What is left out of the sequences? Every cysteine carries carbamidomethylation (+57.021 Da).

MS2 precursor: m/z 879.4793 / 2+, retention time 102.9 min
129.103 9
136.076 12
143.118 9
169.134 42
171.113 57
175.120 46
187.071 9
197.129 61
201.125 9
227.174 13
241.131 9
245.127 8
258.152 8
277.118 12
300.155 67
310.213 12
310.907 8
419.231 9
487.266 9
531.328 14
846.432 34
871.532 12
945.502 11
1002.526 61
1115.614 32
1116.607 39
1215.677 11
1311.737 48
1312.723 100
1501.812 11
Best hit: LGEFPVLGVAEDTLAAR
How sure: 50%
Competing matches: IGEFPVLGVAEDTLAAR [50%]
The sequence fits with Ile and with Leu.
Precursor neutral mass: 1756.944 Da
Assignments under the best match: {"300.155": "b3", "1002.526": "y10", "197.129": "int PV", "171.113": "b2", "1311.737": "y13", "175.120": "y1", "169.134": "int PV-CO", "846.432": "y8", "1115.614": "y11", "531.328": "y5", "277.118": "int EF", "310.213": "int PVL", "945.502": "y9", "143.118": "a2", "187.071": "int GE", "245.127": "int FP"}

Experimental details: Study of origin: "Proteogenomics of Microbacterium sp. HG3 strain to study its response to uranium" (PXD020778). The analysed material came from Microbacterium sp. The sample: strain: HG3. Digestion of the proteins employed trypsin. Spectrometer: Q Exactive HF.